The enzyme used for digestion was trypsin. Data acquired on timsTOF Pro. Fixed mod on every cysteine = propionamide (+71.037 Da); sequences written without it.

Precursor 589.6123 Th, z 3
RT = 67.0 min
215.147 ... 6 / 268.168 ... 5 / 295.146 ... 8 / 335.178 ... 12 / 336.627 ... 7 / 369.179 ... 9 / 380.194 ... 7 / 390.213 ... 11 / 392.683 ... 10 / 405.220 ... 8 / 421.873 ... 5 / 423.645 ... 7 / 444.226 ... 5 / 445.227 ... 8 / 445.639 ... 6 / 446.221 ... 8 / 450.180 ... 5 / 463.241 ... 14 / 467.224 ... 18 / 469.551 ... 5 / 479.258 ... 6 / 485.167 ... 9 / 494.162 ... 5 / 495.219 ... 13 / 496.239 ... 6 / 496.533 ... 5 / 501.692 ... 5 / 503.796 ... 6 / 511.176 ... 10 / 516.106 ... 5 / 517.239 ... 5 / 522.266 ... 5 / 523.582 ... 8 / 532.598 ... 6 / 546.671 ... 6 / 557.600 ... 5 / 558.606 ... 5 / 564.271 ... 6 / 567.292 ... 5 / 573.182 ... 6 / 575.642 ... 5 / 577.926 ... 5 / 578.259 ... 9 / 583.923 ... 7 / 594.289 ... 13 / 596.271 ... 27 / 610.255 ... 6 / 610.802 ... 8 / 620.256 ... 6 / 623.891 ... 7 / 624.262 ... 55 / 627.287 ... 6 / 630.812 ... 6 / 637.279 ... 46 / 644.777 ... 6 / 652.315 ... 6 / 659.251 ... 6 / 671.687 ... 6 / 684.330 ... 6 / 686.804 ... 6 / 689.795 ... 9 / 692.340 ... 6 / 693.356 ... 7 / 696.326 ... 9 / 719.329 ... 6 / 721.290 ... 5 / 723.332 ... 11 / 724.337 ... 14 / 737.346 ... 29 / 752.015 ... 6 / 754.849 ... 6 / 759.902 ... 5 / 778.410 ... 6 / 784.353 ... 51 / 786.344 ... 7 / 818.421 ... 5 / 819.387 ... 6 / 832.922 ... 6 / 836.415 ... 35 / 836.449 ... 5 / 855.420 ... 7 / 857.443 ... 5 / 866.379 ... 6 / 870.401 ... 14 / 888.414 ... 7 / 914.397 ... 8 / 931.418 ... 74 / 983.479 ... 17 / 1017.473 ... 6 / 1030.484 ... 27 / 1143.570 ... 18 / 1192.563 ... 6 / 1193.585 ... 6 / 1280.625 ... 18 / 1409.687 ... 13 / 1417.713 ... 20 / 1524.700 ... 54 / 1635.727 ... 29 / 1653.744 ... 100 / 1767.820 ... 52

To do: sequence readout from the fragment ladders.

The precursor m/z of 589.6123 at charge 3+ translates to a neutral mass of 1765.815 Da.

y series, C-terminal residue first, counted from water plus a proton (19.018):
y ion 335.178: +316.160 = an unread stretch
y ion 463.241: +128.063 = Q
y ion 637.279: +174.038 = C(+71.04)
y ion 784.353: +147.074 = F
y ion 931.418: +147.065 = F
y ion 1030.484: +99.066 = V
y ion 1143.570: +113.086 = L/I
y ion 1280.625: +137.055 = H
y ion 1409.687: +129.062 = E
y ion 1524.700: +115.013 = D
y ion 1653.744: +129.044 = E
Last y -> MH+ (whole peptide): 113.08 = L/I

Here is the b series, read from the N-terminus and starting from a proton (1.007):
b ion 624.262: +623.255 = an unread stretch
b ion 737.346: +113.084 = L/I
b ion 836.415: +99.069 = V
b ion 983.479: +147.064 = F

So far the sequence reads LEDEHLVFFCQ<gap 316.160>, with masses in place of the unread parts. Each L may be isoleucine.

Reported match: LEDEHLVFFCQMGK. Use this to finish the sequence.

The gap of 316.160 is MGK, calculated 316.157.
Whole peptide: calculated 1765.817 Da, measured 1765.815.

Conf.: 0.99
Peak annotations: 335.178 (y(3)), 463.241 (y(4)), 637.279 (y(5)), 784.353 (y(6)), 392.683 (y(6)++), 931.418 (y(7)), 1030.484 (y(8)), 1143.570 (y(9)), 1280.625 (y(10)), 1409.687 (y(11)), 1524.700 (y(12)), 1653.744 (y(13)), 624.262 (b(5)), 737.346 (b(6)), 369.179 (b(6)++), 836.415 (b(7)), 983.479 (b(8)), 445.227 (y(4)-H2O), 620.256 (y(5)-NH3), 914.397 (y(7)-NH3), 696.326 (y(11)-H2O++), 1635.727 (y(13)-H2O), 719.329 (b(6)-H2O), 596.271 (a(5)), 295.146 (internal FF), 380.194 (internal EHL), 450.180 (internal FCQ), 479.258 (internal EHLV), 495.219 (internal DEHL), 511.176 (internal EDEH)